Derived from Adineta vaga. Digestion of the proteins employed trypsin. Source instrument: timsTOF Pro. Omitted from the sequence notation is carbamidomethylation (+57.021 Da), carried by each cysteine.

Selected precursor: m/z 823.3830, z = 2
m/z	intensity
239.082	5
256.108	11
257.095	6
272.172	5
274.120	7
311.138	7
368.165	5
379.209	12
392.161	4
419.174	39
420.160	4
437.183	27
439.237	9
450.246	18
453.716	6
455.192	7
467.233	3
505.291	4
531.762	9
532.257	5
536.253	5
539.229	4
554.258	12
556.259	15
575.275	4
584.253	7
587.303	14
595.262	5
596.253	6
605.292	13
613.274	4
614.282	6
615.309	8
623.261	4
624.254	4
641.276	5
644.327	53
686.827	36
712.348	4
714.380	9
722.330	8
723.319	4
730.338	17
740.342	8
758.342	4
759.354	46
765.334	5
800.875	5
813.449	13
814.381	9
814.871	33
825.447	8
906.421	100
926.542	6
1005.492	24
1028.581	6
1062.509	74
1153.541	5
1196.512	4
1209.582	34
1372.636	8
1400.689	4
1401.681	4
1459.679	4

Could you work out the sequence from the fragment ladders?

Charge 2+ and m/z 823.3830 put the neutral mass of the precursor at 1644.751 Da.

From the C-terminus, the y series, with water plus one proton (19.018) as its origin:
y? 379.209: +360.191 = an open gap
y? 450.246: +71.037 = A
y? 587.303: +137.057 = H
y? 644.327: +57.024 = G
y? 759.354: +115.027 = D
y? 906.421: +147.067 = F
y? 1005.492: +99.071 = V
y? 1062.509: +57.017 = G
y? 1209.582: +147.073 = F
y? 1372.636: +163.054 = Y
y? 1459.679: +87.043 = S
Gap from the last y ion to MH+: 186.08 = W

Reading the b ions from the N-terminus, with a proton (1.007) as the start:
b2 274.120: +273.113 = a gap (could be C(+57.02) + L/I, or S + W, in either order)
b3 437.183: +163.063 = Y
b4 584.253: +147.070 = F
b5 641.276: +57.023 = G
b6 740.342: +99.066 = V
b? 1196.512: +456.170 = an open gap

Together the steps give WSYFGVFDGHA[360.191 Da], with each open stretch written as its mass.

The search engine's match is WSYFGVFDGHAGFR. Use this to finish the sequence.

GFR accounts for the 360.191 gap (calc. 360.191).
The whole peptide comes to 1644.747 Da, against 1644.751 measured.

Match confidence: very strong, 99%
Assignments:
b2-H2O: 256.108
b2: 274.120
YF internal: 311.138
y3: 379.209
b3-H2O: 419.174
b3: 437.183
y4: 450.246
y8++: 453.716
SYFG internal: 455.192
YFGV internal: 467.233
y10++: 531.762
a4: 556.259
b4: 584.253
y5: 587.303
y11++: 605.292
a5: 613.274
b5-H2O: 623.261
b5: 641.276
y6: 644.327
y12++: 686.827
a6: 712.348
b6-H2O: 722.330
y13++: 730.338
b6: 740.342
y7: 759.354
precursor-H2O++: 814.381
precursor-NH3++: 814.871
y8: 906.421
y9: 1005.492
y10: 1062.509
b10: 1196.512
y11: 1209.582
y12: 1372.636
y13: 1459.679